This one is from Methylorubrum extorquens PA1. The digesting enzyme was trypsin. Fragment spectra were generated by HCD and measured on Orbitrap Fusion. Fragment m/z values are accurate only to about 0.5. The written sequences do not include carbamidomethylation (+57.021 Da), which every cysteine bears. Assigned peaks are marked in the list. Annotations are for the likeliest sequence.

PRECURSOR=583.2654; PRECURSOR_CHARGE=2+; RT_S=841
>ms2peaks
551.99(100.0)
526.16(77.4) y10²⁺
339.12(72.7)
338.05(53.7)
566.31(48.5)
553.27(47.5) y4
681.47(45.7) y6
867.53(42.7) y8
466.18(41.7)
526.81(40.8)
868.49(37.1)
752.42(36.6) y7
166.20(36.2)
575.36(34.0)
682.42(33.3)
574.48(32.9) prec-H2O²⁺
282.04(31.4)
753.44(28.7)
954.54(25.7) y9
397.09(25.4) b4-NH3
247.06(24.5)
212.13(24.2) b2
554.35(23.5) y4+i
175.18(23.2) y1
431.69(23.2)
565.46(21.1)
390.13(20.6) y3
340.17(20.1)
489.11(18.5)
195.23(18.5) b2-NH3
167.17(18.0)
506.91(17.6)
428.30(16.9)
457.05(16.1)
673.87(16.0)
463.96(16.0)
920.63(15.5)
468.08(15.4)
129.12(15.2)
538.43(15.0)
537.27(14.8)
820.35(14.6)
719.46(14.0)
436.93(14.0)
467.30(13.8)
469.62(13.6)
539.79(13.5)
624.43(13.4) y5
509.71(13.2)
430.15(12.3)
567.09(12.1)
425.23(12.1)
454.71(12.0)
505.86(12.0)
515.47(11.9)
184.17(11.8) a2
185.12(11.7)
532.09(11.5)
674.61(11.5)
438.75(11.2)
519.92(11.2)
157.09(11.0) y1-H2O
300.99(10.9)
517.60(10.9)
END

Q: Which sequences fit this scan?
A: NPSDAGAYNTR [very high, 99%]